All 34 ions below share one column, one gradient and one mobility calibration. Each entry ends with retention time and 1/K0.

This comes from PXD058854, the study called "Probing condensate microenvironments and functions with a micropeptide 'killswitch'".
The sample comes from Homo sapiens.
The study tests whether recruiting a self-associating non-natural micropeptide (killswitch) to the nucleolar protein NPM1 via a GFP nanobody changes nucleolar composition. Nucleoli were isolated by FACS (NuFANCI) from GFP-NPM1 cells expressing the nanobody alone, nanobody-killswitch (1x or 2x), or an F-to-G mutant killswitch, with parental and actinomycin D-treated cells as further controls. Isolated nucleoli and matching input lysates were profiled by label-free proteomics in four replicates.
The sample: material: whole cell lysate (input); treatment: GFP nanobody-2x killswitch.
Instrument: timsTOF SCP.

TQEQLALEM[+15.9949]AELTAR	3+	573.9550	46.1	0.840
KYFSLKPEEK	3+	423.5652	19.3	0.757
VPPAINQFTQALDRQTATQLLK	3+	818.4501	50.9	1.003
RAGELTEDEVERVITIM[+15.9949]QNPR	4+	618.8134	47.4	0.863
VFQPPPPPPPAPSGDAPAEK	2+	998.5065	29.4	1.139
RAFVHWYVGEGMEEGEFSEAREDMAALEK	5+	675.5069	44.9	0.929
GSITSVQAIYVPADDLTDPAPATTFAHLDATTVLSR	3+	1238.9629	56.1	1.242
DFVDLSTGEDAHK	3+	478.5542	27.7	0.765
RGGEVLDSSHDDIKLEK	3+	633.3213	21.1	0.920
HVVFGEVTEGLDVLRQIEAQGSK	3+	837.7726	54.0	1.059
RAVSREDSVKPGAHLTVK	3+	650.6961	14.0	0.915
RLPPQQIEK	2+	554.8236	14.8	0.885
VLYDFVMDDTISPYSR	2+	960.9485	49.4	1.163
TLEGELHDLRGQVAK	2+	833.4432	30.5	1.119
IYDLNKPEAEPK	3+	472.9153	20.2	0.814
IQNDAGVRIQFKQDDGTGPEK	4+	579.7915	24.6	0.848
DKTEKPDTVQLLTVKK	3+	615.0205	24.2	0.871
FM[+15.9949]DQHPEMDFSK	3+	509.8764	23.9	0.866
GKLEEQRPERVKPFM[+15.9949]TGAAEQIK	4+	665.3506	25.1	0.918
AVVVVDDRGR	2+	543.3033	15.6	0.881
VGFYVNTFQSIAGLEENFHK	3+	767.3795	53.9	1.000
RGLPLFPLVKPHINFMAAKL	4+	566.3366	51.4	0.863
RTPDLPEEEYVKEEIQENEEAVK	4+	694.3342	39.8	0.920
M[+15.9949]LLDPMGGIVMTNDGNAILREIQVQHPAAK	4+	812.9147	53.4	1.062
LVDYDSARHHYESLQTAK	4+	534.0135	22.0	0.831
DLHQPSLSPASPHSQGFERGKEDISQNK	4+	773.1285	22.7	0.972
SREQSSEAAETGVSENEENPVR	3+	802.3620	17.3	0.891
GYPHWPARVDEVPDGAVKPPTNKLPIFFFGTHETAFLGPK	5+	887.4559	51.0	1.084
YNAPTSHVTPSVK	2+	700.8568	17.8	0.988
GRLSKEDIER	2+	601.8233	12.1	0.914
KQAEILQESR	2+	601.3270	14.9	0.897
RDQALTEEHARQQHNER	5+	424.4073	10.7	0.721
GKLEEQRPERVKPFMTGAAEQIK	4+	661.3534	25.0	0.933
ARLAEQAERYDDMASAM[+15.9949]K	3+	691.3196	27.5	0.888